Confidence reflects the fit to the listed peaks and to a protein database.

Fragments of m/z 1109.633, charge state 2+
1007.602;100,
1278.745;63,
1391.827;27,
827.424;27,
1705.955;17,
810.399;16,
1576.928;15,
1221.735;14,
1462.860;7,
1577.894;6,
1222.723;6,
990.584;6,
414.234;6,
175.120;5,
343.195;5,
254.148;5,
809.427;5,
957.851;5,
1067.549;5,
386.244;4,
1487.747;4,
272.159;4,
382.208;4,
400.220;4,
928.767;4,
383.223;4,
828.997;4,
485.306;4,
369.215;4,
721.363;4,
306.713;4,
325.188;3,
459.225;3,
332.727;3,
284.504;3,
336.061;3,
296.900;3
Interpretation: AGITAVENALGITPPLNAQLVR
Confidence in the match: fairly high, 90%
Competing matches: none close
Monoisotopic mass: 2217.2481 Da
Share of listed intensity explained: 81%
Backbone bonds with an ion: 10 of 21
Measured neutral mass: 2217.251 Da
Ions assigned: 175.12 -> y1; 1007.60 -> y9; 1221.74 -> y11; 1278.75 -> y12; 1391.83 -> y13; 1462.86 -> y14; 1576.93 -> y15; 1705.96 -> y16; 343.20 -> b4; 414.23 -> b5; 827.42 -> b9; 990.58 -> y9-NH3; 325.19 -> b4-H2O; 809.43 -> b9-H2O; 810.40 -> b9-NH3; 254.15 -> internal GIT-H2O; 272.16 -> internal GIT; 369.22 -> internal GITP

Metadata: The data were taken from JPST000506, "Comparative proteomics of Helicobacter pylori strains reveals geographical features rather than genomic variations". Sample conditions: organism: Helicobacter pylori. Protease for the digest: trypsin.